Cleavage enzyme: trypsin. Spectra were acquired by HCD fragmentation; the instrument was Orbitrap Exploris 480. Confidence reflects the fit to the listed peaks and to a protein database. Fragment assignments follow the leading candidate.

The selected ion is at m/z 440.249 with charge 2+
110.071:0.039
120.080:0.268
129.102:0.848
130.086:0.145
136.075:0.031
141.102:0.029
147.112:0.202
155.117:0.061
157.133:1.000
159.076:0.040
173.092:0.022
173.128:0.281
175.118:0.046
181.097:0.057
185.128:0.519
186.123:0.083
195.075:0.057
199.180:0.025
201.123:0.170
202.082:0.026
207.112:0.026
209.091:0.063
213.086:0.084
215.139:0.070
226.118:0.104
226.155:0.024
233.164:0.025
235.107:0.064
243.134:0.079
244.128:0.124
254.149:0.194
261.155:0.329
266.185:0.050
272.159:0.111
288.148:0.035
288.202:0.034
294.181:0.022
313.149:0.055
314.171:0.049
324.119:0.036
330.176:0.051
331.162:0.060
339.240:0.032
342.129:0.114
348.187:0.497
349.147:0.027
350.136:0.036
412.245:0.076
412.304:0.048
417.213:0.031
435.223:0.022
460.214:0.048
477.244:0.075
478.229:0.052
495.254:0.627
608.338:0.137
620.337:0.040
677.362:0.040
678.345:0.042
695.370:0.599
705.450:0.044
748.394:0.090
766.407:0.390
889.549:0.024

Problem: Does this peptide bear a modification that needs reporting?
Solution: None to report.

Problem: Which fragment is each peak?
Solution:
147.112  y1
261.155  y2
348.187  y3
495.254  y4
608.338  y5
695.370  y6
766.407  y7
185.128  b2
272.159  b3
129.102  y1-18
130.086  y1-17
244.128  y2-17
330.176  y3-18
331.162  y3-17
477.244  y4-18
478.229  y4-17
677.362  y6-18
678.345  y6-17
748.394  y7-18
254.149  b3-18
157.133  a2
159.076  internal AS
173.128  internal SI-28
201.123  internal SI
202.082  internal SN
207.112  internal FS-28
235.107  internal FS
349.147  internal FSN
435.223  internal SIFS
120.080  immonium F

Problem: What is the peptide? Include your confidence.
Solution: LASIFSNK
Est. probability: 0.99

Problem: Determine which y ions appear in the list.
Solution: y1, y2, y3, y4, y5, y6 and y7.

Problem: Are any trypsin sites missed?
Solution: It has none.